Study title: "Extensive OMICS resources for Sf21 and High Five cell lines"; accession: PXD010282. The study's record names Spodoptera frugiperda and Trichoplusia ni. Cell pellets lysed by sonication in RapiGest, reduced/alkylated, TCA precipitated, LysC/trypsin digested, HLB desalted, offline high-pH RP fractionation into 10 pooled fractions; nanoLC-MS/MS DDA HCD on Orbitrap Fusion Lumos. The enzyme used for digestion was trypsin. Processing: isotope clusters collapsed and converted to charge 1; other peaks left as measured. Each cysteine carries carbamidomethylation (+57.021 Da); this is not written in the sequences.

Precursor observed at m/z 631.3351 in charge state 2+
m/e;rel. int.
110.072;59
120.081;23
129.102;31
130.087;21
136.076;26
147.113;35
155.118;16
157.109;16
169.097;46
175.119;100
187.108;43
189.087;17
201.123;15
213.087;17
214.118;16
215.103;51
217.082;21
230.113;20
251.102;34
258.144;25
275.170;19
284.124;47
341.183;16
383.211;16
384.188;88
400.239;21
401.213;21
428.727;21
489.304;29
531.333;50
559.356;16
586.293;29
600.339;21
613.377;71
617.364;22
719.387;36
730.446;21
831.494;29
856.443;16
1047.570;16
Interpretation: VDSETIQTLQK
Match confidence: high
Chemical formula: C53H92N14O21
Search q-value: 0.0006
Precursor neutral mass: 1260.656 Da
What each peak is:
mz,ion
129.102,y1-H2O
130.087,y1-NH3
147.113,y1
187.108,a2
215.103,b2
258.144,y2-NH3
275.170,y2
284.124,b3-H2O
489.304,y4
600.339,y5-NH3
617.364,y5
730.446,y6
831.494,y7
1047.570,y9